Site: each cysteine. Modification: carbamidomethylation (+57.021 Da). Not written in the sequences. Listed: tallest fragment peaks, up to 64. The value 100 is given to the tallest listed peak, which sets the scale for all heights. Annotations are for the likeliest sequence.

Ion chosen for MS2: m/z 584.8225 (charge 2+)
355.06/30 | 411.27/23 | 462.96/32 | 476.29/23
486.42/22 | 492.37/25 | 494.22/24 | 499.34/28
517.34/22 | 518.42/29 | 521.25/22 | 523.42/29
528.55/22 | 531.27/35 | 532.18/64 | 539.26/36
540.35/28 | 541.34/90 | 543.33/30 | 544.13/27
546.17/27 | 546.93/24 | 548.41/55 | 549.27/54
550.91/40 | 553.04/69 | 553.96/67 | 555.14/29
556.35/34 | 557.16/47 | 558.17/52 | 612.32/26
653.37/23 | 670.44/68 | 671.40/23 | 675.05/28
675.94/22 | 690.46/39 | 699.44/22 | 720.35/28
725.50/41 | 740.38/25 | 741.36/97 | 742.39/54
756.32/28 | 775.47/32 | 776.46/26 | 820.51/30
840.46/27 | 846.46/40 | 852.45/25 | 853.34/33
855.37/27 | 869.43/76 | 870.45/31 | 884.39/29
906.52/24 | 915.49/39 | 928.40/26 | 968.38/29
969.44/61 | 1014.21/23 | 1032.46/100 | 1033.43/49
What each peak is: 1032.46 -> y8, 741.36 -> y6, 869.43 -> y7, 670.44 -> b5, 742.39 -> y6 13C, 1033.43 -> y8 13C, 557.16 -> b4, 915.49 -> b7, 870.45 -> y7 13C, 499.34 -> y4, 612.32 -> y5, 852.45 -> y7-NH3, 653.37 -> b5-NH3, 411.27 -> b3-NH3, 671.40 -> b5 13C
Candidate sequences:
#1 K[+8.0142]YQELMNVK[+8.0142] (very strong, 99%)
Modified residues: a heavy SILAC label on K1 and a heavy SILAC label on K9; Chemical formula: C39[13C]12H85N9[15N]4O15S; Error: +1.0 ppm; Share of listed intensity explained: 30%; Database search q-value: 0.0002; Source protein: Keratin, type II cytoskeletal 80 (KRT80, Q6KB66); Residues: 365-373; Order taken from the database: M6-N7, V8-K9

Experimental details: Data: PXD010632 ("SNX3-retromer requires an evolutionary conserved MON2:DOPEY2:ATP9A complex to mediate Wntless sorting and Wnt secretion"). The sample was taken from Homo sapiens. Experimental condition: strain: RPE-1; material: cell lysate; extract: GFP nanotrap immunoprecipitation; silac channels: GFP (light), GFP-SNX3 (medium), GFP-SNX12 (heavy). Enzymatic digestion was performed using trypsin. Note that the data were acquired on LTQ Orbitrap Velos with CID fragmentation. The fragment scans are low resolution (about ±0.5 m/z).